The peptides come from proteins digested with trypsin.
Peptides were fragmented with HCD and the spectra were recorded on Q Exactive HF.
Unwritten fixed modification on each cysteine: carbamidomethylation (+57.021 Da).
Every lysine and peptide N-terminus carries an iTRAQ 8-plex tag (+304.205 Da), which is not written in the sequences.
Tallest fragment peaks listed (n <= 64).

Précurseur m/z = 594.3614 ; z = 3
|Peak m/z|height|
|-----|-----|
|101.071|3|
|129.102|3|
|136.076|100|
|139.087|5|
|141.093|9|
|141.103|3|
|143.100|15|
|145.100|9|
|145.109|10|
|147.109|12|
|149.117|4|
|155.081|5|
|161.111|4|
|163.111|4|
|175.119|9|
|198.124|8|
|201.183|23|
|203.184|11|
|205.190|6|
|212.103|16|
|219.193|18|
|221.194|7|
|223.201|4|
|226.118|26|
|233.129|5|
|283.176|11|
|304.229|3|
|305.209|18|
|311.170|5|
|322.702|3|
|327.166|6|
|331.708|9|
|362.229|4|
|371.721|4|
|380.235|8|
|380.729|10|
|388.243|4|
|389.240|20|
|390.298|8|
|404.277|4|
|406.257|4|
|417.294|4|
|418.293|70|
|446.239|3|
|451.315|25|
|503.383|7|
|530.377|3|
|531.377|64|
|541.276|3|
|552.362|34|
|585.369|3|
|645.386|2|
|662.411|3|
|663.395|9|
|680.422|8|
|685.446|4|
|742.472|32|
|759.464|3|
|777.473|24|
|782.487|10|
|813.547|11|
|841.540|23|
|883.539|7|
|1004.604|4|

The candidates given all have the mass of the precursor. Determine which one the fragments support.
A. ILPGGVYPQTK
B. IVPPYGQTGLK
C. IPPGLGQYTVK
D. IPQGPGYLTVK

Answer: A (ILPGGVYPQTK). Compare the matched b and y ions: 11 for A, 2 for B, 2 for C and 2 for D.

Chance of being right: 99%
Explained peaks:
y1: 451.32
y2: 552.36
y3: 680.42
y4: 777.47
y4++: 389.24
b1: 418.29
b2: 531.38
b4: 685.45
b5: 742.47
b6: 841.54
b7: 1004.60
y3-H2O: 662.41
y3-NH3: 663.40
y3-H2O++: 331.71
y4-H2O: 759.46
y4-H2O++: 380.24
y4-NH3++: 380.73
a1: 390.30
a2: 503.38
a6: 813.55
internal-PG: 155.08
internal-PQ-CO: 198.12
internal-PGG: 212.10
internal-PQ: 226.12
internal-PGGV: 311.17
internal-PQT: 327.17
imm(Q): 101.07
imm(Y): 136.08
intact tag: 305.21